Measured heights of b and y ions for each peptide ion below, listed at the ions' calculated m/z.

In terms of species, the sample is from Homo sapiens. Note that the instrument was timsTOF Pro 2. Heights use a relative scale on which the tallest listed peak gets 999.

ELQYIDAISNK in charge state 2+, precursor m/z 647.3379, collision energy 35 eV
243.134:864 <b2+>
348.188:999 <y3+>
371.193:563 <b3+>
461.272:523 <y4+>
532.309:428 <y5+>
647.336:919 <y6+>
647.340:959 <b5+>
760.420:357 <y7+>
833.404:301 <b7+>
923.483:619 <y8+>
1051.542:626 <y9+>

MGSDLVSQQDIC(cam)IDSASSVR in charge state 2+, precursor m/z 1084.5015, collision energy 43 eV
504.212:760 <b5+>
519.289:238 <y5+>
603.281:999 <b6+>
606.321:999 <y6+>
721.348:556 <y7+>
994.462:329 <y9+>
1107.546:397 <y10+>
1478.690:261 <y13+>

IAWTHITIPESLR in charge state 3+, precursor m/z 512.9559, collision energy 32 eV
288.203:500 <y2+>
371.208:441 <b3+>
375.235:823 <y3+>
472.255:154 <b4+>
504.278:294 <y4+>
533.306:521 <y9++>
601.330:999 <y5+>
609.314:382 <b5+>
676.870:184 <y11++>
714.414:713 <y6+>
722.398:397 <b6+>
815.462:845 <y7+>
823.446:264 <b7+>
928.546:779 <y8+>
1065.605:375 <y9+>
1166.653:66 <y10+>

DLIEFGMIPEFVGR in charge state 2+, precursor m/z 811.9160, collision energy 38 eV
229.118:285 <b2+>
331.209:344 <y3+>
342.202:350 <b3+>
471.245:700 <b4+>
607.320:182 <y5+>
675.335:422 <b6+>
704.373:999 <y6+>
806.375:383 <b7+>
817.457:376 <y7+>
919.459:279 <b8+>
948.497:350 <y8+>
1005.519:798 <y9+>
1152.587:337 <y10+>
1281.630:156 <y11+>
1394.714:227 <y12+>

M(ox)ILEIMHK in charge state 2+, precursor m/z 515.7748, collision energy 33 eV
284.172:999 <y2+>
374.211:752 <b3+>
415.212:796 <y3+>
503.253:80 <b4+>
528.296:362 <y4+>
657.339:628 <y5+>
770.423:371 <y6+>
883.507:451 <y7+>

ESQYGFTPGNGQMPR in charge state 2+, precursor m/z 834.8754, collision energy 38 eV
272.172:641 <y2+>
345.140:344 <b3+>
508.204:840 <b4+>
565.225:262 <b5+>
588.292:317 <y5+>
712.294:379 <b6+>
813.341:282 <b7+>
856.409:999 <y8+>
957.457:503 <y9+>
1104.526:303 <y10+>
1161.547:379 <y11+>
1266.539:358 <b12+>
1324.610:448 <y12+>

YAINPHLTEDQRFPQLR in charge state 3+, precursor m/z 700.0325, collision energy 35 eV
235.108:466 <b2+>
288.203:273 <y2+>
348.192:972 <b3+>
462.235:393 <b4+>
472.775:706 <y7++>
513.314:453 <y4+>
520.264:599 <b9++>
645.333:506 <y10++>
660.383:473 <y5+>
696.346:266 <b6+>
701.875:526 <y11++>
770.405:380 <y12++>
818.931:726 <y13++>
875.953:999 <y14++>
905.947:413 <b15++>
932.495:186 <y15++>
944.542:420 <y7+>
968.013:420 <y16++>
1154.548:400 <b10+>
1188.612:140 <y9+>
1289.660:346 <y10+>

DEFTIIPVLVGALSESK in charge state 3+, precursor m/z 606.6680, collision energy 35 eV
245.077:335 <b2+>
363.187:370 <y3+>
392.145:375 <b3+>
450.219:294 <y4+>
493.193:370 <b4+>
563.304:271 <y5+>
606.277:254 <b5+>
606.864:525 <y12++>
634.341:277 <y6+>
691.362:918 <y7+>
719.361:208 <b6+>
790.430:999 <y8+>
903.515:370 <y9+>
1002.583:289 <y10+>
1099.636:306 <y11+>
1325.804:456 <y13+>

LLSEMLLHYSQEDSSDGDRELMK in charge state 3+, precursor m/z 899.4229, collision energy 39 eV
278.153:518 <y2+>
424.718:714 <y7++>
482.232:232 <y8++>
626.777:544 <y11++>
676.381:178 <y5+>
687.375:312 <b6+>
691.299:785 <y12++>
722.861:161 <b12++>
798.844:999 <y14++>
823.890:571 <b14++>
848.429:303 <y7+>
880.376:794 <y15++>
948.905:553 <y16++>
1005.447:740 <y17++>
1061.989:642 <y18++>
1127.509:687 <y19++>
1235.547:803 <y21++>

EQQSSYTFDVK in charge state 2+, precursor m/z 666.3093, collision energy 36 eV
246.181:637 <y2+>
258.108:999 <b2+>
386.167:225 <b3+>
508.277:803 <y4+>
609.324:588 <y5+>
772.388:470 <y6+>
824.342:245 <b7+>
859.420:392 <y7+>
946.452:617 <y8+>
971.411:548 <b8+>
1074.510:500 <y9+>
1185.506:470 <b10+>

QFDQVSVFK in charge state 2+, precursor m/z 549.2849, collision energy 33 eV
294.181:457 <y2+>
391.161:397 <b3+>
393.250:397 <y3+>
480.282:397 <y4+>
519.220:417 <b4+>
579.350:999 <y5+>
707.409:417 <y6+>
822.436:615 <y7+>
969.504:423 <y8+>

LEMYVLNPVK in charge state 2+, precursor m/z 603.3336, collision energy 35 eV
243.134:838 <b2+>
246.181:413 <y2+>
343.234:568 <y3+>
374.174:299 <b3+>
457.277:580 <y4+>
537.238:305 <b4+>
570.361:568 <y5+>
669.429:539 <y6+>
832.493:999 <y7+>
963.533:754 <y8+>
1092.576:335 <y9+>

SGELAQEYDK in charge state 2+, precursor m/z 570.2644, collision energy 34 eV
262.140:357 <y2+>
274.103:133 <b3+>
387.187:216 <b4+>
425.203:213 <y3+>
458.225:189 <b5+>
554.246:378 <y4+>
682.304:112 <y5+>
715.326:208 <b7+>
753.341:999 <y6+>
866.425:250 <y7+>
995.468:91 <y8+>